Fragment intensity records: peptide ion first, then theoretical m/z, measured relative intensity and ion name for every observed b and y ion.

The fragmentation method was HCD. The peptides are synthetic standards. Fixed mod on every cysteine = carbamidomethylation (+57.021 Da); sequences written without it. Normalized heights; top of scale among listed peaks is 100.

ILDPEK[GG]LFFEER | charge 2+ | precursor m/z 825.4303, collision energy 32
654.833, 100 = y9++
1308.658, 44 = y9
840.425, 34 = y6
727.341, 32 = y5
1082.563, 20 = y7
1423.685, 19 = y10
580.273, 15 = y4
304.162, 12 = y2
712.346, 11 = y10++
342.202, 10 = b3
1211.605, 10 = y8
433.204, 9 = y3
227.175, 8 = b2
175.119, 6 = y1
541.785, 3 = y7++
606.306, 3 = y8++
768.888, 3 = y11++
810.436, 2 = b6
1536.769, 2 = y11
568.298, 1 = b5
923.520, 1 = b7

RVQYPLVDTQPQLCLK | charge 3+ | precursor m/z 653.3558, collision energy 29
758.423, 100 = y6
757.436, 45 = b6
547.299, 32 = b4
856.504, 25 = b7
379.715, 21 = y6++
971.531, 18 = b8
322.679, 14 = b5++
420.228, 8 = y3
533.312, 8 = y4
1102.556, 8 = y9
1200.637, 8 = b10
384.235, 7 = b3
1201.625, 7 = y10
147.113, 6 = y1
536.793, 6 = b9++
644.352, 6 = b5
428.756, 4 = b7++
1072.579, 4 = b9
379.221, 3 = b6++
661.370, 3 = y5
987.529, 3 = y8
260.197, 2 = y2
274.153, 2 = b4++
486.269, 2 = b8++
886.482, 2 = y7
706.384, 1 = y12++

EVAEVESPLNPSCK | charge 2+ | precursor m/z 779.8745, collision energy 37
491.228, 100 = y4
229.118, 37 = b2
815.408, 32 = y7
300.155, 24 = b3
307.143, 24 = y2
605.271, 22 = y5
902.440, 20 = y8
394.175, 14 = y3
1031.483, 12 = y9
429.198, 11 = b4
1130.551, 7 = y10
147.113, 4 = y1
718.355, 4 = y6
408.208, 1 = y7++
1259.594, 1 = y11
1330.631, 1 = y12

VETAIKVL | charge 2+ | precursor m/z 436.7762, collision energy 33
229.118, 100 = b2
359.265, 77 = y3
132.102, 22 = y1
472.349, 22 = y4
644.434, 21 = y6
231.170, 13 = y2
642.382, 13 = b6
330.166, 10 = b3
543.386, 10 = y5
401.203, 8 = b4
773.477, 7 = y7
272.197, 2 = y5++
322.721, 2 = y6++
741.451, 2 = b7

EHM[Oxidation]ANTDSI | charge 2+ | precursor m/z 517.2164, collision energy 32
219.134, 100 = y2
132.102, 77 = y1
815.299, 38 = b7
414.144, 37 = b3
599.224, 37 = b5
267.109, 36 = b2
902.331, 24 = b8
485.181, 22 = b4
700.272, 16 = b6
350.640, 6 = b6++
300.116, 5 = b5++
408.153, 5 = b7++
451.669, 5 = b8++
110.071, 3 = immonium H
334.161, 2 = y3

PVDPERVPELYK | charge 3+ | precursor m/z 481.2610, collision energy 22
623.327, 100 = y10++
565.814, 84 = y9++
672.862, 42 = y11++
312.155, 25 = b3
197.128, 17 = b2
566.803, 17 = b10++
147.113, 7 = y1
510.261, 6 = b9++
648.335, 4 = b11++
310.176, 3 = y2
423.260, 3 = y3
452.766, 3 = y7++
649.356, 3 = y5
397.214, 2 = b7++
1132.600, 2 = b10
325.181, 1 = y5++
347.680, 1 = b6++

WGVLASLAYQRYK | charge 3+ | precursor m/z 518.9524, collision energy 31
684.885, 100 = y12++
606.840, 64 = y10++
757.399, 46 = y5
828.436, 46 = y6
550.298, 39 = y9++
244.108, 34 = b2
656.375, 27 = y11++
594.336, 26 = y4
514.780, 24 = y8++
1028.552, 19 = y8
414.722, 17 = y6++
379.203, 16 = y5++
1099.589, 13 = y9
471.264, 11 = y7++
147.113, 10 = y1
343.176, 9 = b3
466.277, 9 = y3
941.520, 9 = y7
310.176, 6 = y2
1212.674, 3 = y10
297.672, 1 = y4++
614.330, 1 = b6

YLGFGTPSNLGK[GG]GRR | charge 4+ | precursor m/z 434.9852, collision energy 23
549.810, 100 = y9++
366.876, 73 = y9+++
538.266, 52 = b5
501.284, 24 = y8++
457.768, 19 = y7++
628.845, 17 = y11++
277.155, 9 = b2
344.204, 8 = y5++
400.746, 7 = y6++
175.119, 4 = y1
639.314, 4 = b6
334.176, 2 = b3
400.558, 2 = y10+++
487.595, 2 = y13+++
525.290, 2 = y14+++
600.334, 2 = y10++
481.245, 1 = b4
730.889, 1 = y13++

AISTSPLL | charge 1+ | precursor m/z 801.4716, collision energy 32
342.239, 100 = y3
429.271, 19 = y4
245.186, 15 = y2
272.160, 15 = b3
185.128, 14 = b2
460.240, 3 = b5
557.293, 3 = b6
617.350, 2 = y6
670.377, 2 = b7

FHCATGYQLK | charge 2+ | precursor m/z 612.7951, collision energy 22
285.135, 100 = b2
940.456, 78 = y8
539.261, 52 = y9++
445.165, 20 = b3
780.425, 18 = y7
709.388, 10 = y6
608.340, 8 = y5
147.113, 6 = y1
260.197, 6 = y2
516.202, 6 = b4
965.393, 5 = b8
1078.477, 5 = b9
617.250, 4 = b5
483.200, 3 = b8++
837.335, 3 = b7
388.255, 2 = y3
551.319, 2 = y4
674.271, 1 = b6

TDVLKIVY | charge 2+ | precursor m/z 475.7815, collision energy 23
182.081, 100 = y1
769.482, 85 = b7
217.082, 47 = b2
734.481, 46 = y6
635.413, 40 = y5
670.413, 22 = b6
316.150, 18 = b3
522.329, 12 = y4
849.508, 9 = y7
281.150, 8 = y2
367.744, 8 = y6++
429.234, 5 = b4
557.329, 3 = b5